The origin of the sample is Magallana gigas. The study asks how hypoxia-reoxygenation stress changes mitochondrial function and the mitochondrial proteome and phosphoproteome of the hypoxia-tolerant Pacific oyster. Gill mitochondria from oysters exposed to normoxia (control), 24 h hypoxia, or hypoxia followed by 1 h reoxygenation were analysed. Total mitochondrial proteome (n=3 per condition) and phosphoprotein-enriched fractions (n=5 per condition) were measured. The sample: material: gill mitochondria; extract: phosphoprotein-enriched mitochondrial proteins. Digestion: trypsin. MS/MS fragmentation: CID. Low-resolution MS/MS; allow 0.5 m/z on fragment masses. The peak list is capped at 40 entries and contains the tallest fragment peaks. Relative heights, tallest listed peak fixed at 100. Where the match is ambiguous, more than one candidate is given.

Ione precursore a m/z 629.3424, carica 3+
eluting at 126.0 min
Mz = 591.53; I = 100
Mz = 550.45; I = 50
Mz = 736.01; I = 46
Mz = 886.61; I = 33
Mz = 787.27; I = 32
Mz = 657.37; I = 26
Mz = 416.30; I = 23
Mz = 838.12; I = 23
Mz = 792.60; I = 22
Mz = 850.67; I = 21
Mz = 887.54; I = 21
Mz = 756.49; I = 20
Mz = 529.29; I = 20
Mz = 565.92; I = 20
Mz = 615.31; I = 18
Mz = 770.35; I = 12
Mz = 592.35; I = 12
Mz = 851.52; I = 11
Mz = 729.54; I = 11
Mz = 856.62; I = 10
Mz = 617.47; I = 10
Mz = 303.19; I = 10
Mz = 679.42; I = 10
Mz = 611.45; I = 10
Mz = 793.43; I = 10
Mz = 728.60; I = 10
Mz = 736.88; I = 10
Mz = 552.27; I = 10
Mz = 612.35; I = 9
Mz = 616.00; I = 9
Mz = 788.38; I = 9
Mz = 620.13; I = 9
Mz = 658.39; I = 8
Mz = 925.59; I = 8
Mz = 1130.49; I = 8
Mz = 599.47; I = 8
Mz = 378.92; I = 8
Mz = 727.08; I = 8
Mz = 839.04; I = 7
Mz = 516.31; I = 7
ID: SVDQSGNVPFVVQIIQR
Match probability: 0.99
Other possibilities: none close
Modified residues: none
Chemical formula: C83H136N24O26
Calculated monoisotopic mass: 1885.0058 Da
Mass error: -0.2 ppm
Matched intensity: 55%
Cleavages seen: 9 of 16
Precursor neutral mass: 1885.005 Da
Termini: one end was not made by the enzyme
Residues the ladder does not order: S1-V2, D3-V8, P9-F10
Annotation:
| m/z | ion |
|---|---|
| 303.19 | y(2) |
| 378.92 | y(6)^2+ |
| 416.30 | y(3) |
| 516.31 | b(10)^2+ |
| 529.29 | y(4) |
| 550.45 | y(9)^2+ |
| 565.92 | b(11)^2+ |
| 615.31 | b(12)^2+ |
| 657.37 | y(5) |
| 658.39 | y(5) M+1 |
| 679.42 | b(13)^2+ |
| 727.08 | b(14)-18^2+ |
| 736.01 | b(14)^2+ |
| 756.49 | y(6) |
| 770.35 | b(8)-17 |
| 787.27 | b(8) |
| 788.38 | b(8) M+1 |
| 792.60 | b(15)^2+ |
| 850.67 | y(15)^2+ |
| 856.62 | b(16)^2+ |
| 1130.49 | b(11) |